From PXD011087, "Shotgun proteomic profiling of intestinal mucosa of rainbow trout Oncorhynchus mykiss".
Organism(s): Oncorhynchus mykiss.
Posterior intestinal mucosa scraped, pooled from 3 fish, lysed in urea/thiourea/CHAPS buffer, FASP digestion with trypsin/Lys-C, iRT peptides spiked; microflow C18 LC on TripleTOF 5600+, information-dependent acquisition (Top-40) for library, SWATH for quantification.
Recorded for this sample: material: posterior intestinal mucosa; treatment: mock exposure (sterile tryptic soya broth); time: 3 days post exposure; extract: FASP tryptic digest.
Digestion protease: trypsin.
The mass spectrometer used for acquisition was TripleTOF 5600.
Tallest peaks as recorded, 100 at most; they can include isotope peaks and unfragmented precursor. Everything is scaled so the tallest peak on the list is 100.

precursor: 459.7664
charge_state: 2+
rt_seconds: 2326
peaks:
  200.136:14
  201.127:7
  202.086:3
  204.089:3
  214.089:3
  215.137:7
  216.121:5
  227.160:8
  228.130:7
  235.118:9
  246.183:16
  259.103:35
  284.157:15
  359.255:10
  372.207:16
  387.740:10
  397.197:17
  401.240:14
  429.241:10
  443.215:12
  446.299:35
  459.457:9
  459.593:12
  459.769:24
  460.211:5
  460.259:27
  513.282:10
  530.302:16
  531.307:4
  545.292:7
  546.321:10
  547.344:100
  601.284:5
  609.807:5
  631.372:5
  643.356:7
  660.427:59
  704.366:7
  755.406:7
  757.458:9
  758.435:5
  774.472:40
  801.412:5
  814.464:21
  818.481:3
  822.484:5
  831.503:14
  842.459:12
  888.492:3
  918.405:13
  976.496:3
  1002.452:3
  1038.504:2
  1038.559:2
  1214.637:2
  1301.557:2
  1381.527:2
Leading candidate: SGNITSLVK [0.99]
Modifications: none; Calculated mass: 917.5182 Da; Precursor error: +0.1 ppm; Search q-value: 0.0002; Neutral mass: 917.518 Da; Order taken from the database: S6-L7, V8-K9
Peaks accounted for: 215.137 y4-17^2+, 246.183 y2, 259.103 b3, 387.740 y7^2+, 401.240 internal TSLV, 446.299 y4, 459.769 precursor^2+, 547.344 y5, 660.427 y6, 755.406 b8-17, 757.458 y7-17, 774.472 y7, 814.464 y8-17, 831.503 y8